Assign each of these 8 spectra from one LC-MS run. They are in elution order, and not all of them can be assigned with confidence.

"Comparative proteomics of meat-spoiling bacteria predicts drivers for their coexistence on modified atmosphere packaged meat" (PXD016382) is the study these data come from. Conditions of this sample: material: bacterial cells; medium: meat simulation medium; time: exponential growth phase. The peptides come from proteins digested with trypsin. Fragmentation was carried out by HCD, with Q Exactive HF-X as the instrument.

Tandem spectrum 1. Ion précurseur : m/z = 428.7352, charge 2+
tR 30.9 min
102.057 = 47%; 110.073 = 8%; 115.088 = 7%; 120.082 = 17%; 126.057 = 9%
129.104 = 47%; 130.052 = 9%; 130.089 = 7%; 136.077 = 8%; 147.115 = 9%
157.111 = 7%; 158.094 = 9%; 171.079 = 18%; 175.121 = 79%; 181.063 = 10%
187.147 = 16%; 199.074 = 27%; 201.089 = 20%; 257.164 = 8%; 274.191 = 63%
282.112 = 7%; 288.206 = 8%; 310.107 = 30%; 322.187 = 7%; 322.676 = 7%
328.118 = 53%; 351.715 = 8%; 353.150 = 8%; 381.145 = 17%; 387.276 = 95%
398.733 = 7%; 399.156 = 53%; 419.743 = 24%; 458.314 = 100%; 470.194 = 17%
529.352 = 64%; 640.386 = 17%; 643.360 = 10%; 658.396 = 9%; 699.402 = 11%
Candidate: ES(-h2o)EAALVR [low, 50%]; else E(-h2o)SEAALVR [very low, 35%]; else another sequence or form [very low, 15%]
The peaks do not settle the modification site.
Assignments, taking the likeliest candidate: {"175.121": "y1+", "274.191": "y2+", "387.276": "y3+", "458.314": "y4+", "529.352": "y5+", "658.396": "y6+", "199.074": "b2+", "328.118": "b3+", "399.156": "b4+", "470.194": "b5+", "157.111": "y1-H2O+", "158.094": "y1-NH3+", "257.164": "y2-NH3+", "640.386": "y6-H2O+", "181.063": "b2-H2O+", "310.107": "b3-H2O+", "381.145": "b4-H2O+", "102.057": "a1+", "171.079": "a2+", "201.089": "EA internal"}

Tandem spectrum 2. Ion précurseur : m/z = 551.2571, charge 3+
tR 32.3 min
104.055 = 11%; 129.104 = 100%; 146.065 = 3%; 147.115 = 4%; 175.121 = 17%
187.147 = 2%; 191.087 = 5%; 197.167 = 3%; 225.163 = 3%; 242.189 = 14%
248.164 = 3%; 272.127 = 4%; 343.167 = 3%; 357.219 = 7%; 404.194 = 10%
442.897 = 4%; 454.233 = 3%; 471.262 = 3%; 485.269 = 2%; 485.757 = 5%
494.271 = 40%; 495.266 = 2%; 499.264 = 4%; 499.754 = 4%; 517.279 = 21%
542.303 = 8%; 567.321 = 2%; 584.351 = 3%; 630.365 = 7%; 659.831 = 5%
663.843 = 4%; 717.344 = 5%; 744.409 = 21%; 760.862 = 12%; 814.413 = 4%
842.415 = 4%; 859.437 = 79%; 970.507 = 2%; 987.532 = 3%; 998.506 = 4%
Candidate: MSDSTNAERPEWTK [high, 90%]
Mass error: +11.3 ppm | Peptide ends: one end was not made by the enzyme
Assignments: {"147.115": "y1+", "248.164": "y2+", "659.831": "y11++", "717.344": "y12++", "760.862": "y13++", "129.104": "y1-H2O+", "191.087": "a2+", "104.055": "imm(M)"}

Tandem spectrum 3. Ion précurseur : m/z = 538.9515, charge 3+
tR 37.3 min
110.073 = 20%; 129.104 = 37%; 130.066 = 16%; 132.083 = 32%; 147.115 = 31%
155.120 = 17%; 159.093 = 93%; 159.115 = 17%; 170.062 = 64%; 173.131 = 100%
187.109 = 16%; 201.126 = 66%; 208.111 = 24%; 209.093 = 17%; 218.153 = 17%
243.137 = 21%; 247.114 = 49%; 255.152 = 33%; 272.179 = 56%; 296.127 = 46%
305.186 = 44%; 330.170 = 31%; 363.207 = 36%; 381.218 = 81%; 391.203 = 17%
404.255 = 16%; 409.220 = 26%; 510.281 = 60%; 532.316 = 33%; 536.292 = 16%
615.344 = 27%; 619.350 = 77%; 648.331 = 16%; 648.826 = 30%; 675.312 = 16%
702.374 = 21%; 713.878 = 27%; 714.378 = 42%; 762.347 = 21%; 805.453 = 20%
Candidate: WLQDHGASVSGAVSAK isolated at M+2 [very high, 99%]
Assignments: {"147.115": "y1+", "218.153": "y2+", "305.186": "y3+", "404.255": "y4+", "532.316": "y6+", "619.350": "y7+", "805.453": "y9+", "713.878": "y15++", "129.104": "y1-H2O+", "201.126": "y2-NH3+", "648.331": "y14-H2O++", "648.826": "y14-NH3++", "272.179": "a2+", "110.073": "imm(H)", "159.093": "imm(W)", "714.378": "y15++ 13C"}

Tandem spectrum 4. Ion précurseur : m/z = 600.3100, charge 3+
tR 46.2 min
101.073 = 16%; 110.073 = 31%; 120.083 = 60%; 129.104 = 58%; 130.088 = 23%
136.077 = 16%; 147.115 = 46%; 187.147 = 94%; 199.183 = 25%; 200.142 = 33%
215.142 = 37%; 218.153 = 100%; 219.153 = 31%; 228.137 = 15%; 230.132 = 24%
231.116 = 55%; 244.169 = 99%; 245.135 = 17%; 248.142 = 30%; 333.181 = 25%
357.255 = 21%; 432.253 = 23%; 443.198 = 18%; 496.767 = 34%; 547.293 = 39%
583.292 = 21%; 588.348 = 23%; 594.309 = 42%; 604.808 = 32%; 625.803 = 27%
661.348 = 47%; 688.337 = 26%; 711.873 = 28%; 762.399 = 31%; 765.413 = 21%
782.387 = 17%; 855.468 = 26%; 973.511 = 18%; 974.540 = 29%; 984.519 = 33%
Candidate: QFTTLDTHD(-h2o)GIGVVDAK [high, 85%]; else another sequence or form [very low, 15%]
Mass error: +10.2 ppm
Assignments: {"147.115": "y1+", "218.153": "y2+", "333.181": "y3+", "432.253": "y4+", "588.348": "y6+", "855.468": "y9+", "496.767": "y10++", "547.293": "y11++", "604.808": "y12++", "661.348": "y13++", "711.873": "y14++", "762.399": "y15++", "129.104": "y1-H2O+", "130.088": "y1-NH3+", "200.142": "y2-H2O+", "688.337": "b6-H2O+", "625.803": "b12-H2O++", "782.387": "b15-H2O++", "101.073": "a1+", "248.142": "a2+", "594.309": "parent-H2O+++", "187.147": "TL-CO internal", "215.142": "TL internal", "228.137": "GIG internal", "110.073": "imm(H)", "120.083": "imm(F)"}

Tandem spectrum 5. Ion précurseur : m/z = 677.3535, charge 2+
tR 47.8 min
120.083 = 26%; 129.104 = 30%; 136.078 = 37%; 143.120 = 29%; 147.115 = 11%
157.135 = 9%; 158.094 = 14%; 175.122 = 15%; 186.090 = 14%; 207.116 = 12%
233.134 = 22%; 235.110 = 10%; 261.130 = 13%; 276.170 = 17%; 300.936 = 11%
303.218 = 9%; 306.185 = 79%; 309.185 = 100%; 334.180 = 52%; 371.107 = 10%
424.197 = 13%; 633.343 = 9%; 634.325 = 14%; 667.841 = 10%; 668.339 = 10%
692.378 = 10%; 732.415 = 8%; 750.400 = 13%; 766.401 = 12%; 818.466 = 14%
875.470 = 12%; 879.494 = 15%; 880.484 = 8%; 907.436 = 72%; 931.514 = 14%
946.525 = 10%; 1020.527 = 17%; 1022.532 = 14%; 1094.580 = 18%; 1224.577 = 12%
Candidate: ALM(ox)FGAIATGETR [moderate, 65%]; else SIMFGAIATGETR [very low, 10%]; else another sequence or form [very low, 25%]
The fragments do not clearly separate these candidates.
Assignments, taking the likeliest candidate: {"175.122": "y1+", "276.170": "y2+", "634.325": "y6+", "875.470": "y9+", "1022.532": "y10+", "158.094": "y1-NH3+", "157.135": "a2+", "120.083": "imm(F)"}

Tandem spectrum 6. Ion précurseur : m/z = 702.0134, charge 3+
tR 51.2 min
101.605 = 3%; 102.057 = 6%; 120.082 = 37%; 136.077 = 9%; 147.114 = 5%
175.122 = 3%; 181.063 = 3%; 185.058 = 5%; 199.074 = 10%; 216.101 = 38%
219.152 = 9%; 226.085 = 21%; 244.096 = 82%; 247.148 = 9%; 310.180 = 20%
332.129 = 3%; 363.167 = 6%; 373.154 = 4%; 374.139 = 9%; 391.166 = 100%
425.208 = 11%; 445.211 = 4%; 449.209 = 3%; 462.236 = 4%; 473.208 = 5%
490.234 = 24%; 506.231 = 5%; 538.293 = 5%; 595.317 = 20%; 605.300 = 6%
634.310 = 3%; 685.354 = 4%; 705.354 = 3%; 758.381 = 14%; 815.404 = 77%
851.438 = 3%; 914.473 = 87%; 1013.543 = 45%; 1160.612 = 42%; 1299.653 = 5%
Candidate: DKAYDVAYATADLAGDVTDK isolated at M+2 [very low, 30%]; else another sequence or form [moderate, 70%]
Assignments: {"147.114": "y1+", "634.310": "y6+", "705.354": "y7+", "490.234": "b9-H2O++", "136.077": "imm(Y)"}

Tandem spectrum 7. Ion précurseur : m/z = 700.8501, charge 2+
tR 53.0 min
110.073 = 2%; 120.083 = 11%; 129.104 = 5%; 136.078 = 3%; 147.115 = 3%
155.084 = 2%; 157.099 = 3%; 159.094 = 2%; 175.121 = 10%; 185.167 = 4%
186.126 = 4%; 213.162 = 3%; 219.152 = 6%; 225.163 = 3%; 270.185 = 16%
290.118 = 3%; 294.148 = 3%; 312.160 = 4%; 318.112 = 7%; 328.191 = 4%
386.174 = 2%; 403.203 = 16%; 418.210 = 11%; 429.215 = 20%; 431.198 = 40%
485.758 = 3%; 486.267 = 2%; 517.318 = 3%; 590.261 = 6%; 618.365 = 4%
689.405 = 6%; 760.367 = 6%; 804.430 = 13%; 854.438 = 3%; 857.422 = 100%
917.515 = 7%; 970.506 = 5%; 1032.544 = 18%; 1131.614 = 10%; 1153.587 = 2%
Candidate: N(-nh3)GYIIPGLGDAGDR [moderate, 70%]; else another sequence or form [very low, 30%]
Assignments: {"175.121": "y1+", "418.210": "y4+", "590.261": "y6+", "760.367": "y8+", "857.422": "y9+", "429.215": "y9++", "970.506": "y10+", "485.758": "y10++", "318.112": "b3+", "431.198": "b4+", "290.118": "a3+", "403.203": "a4+", "155.084": "PG internal", "136.078": "imm(Y)"}

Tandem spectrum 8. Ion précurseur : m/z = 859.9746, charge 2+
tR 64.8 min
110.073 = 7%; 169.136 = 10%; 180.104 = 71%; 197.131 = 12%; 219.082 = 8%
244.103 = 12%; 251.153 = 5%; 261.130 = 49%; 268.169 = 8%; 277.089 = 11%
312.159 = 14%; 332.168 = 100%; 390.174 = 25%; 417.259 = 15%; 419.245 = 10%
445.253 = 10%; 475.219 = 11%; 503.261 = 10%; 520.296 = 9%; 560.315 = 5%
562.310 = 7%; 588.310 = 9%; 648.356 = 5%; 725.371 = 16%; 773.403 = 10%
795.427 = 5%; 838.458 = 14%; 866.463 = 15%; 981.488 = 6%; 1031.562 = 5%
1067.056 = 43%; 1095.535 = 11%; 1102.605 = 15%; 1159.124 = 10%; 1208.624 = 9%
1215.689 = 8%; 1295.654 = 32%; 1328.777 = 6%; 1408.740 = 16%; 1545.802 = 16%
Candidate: M(ox)EILIALENIGLGGMK isolated at M+1 [high, 85%]; else another sequence or form [very low, 15%]
Assignments: {"562.310": "y6+", "1031.562": "y10+", "1102.605": "y11+", "1215.689": "y12+", "1328.777": "y13+", "277.089": "b2+", "390.174": "b3+", "503.261": "b4+", "261.130": "y2-NH3+"}